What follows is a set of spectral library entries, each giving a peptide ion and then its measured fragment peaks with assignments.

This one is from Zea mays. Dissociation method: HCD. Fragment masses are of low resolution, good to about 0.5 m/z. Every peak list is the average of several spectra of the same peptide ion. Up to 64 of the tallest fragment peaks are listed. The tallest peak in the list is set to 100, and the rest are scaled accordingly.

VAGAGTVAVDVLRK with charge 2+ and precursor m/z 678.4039
129.35 100
130.09 22 y1-NH3
135.95 73
143.02 37 a2
147.11 40 y1
157.17 22
159.14 22
171.07 35 b2
175.18 29
185.26 67
186.20 28
199.16 23
200.12 23 a3
213.24 43
227.18 22
228.16 74 b3
229.27 21
235.16 27
256.11 48
258.18 22
261.33 22
262.26 29
280.18 21
284.15 22
299.15 24 b4
308.17 35
355.26 21
376.17 24
387.35 22
397.26 21
419.39 23
439.29 36 b6-H2O
474.42 25
492.30 47
493.37 22
515.43 40 y4
529.56 26 y10^2+
543.76 23
561.62 26
593.26 25
612.05 25
614.38 31
620.44 35
629.37 25
630.35 36 y5
631.49 21
643.21 26
655.39 37
669.77 26 precursor-H2O^2+
729.51 40 y6
730.57 30
794.46 37
795.41 21
800.59 91 y7
801.64 56 y7 iso1
846.55 32
899.67 47 y8
900.75 29 y8 iso1
911.76 23
973.53 21
1001.69 23
1057.72 55 y10
1058.71 24 y10 iso1
1186.74 29
Conf.: 99%

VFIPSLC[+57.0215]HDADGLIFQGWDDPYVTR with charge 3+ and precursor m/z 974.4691
129.33 9
136.00 12
159.18 10 imm W
175.12 11 y1
183.20 6
187.19 5
219.23 25 a2
233.21 8
247.19 33 b2
248.20 6
261.20 7
276.22 16 y2
315.27 5
360.24 6 b3
533.75 9
576.46 7
583.48 7
590.55 9
600.48 5
609.59 6
618.47 5 y5-NH3
635.48 100 y5
636.45 30 y5 iso1
637.41 5
699.57 6
710.41 6
750.49 16 y6
751.47 6 y6 iso1
865.50 13 y7
866.52 8 y7 iso1
896.46 9
897.44 5
953.49 10
954.48 6
965.68 5
970.47 5
1038.58 7
1039.60 5
1051.61 14 y8
1052.63 8 y8 iso1
1053.64 6
1066.55 16
1067.56 11
1108.63 41 y9
1109.59 21 y9 iso1
1110.58 9
1179.64 16
1180.67 10
1219.61 10 y10-NH3
1220.69 7 y10-NH3 iso1
1236.68 10 y10
1237.72 7
1281.94 10 y22^2+
1282.76 7
1312.63 10 b12
1313.69 7 b12 iso1
1326.76 6
1383.79 16 y11
1384.77 12 y11 iso1
1397.87 6
1425.81 15 b13
1426.83 11 b13 iso1
1538.94 6 b14
1540.00 5 b14 iso1
Conf.: 99%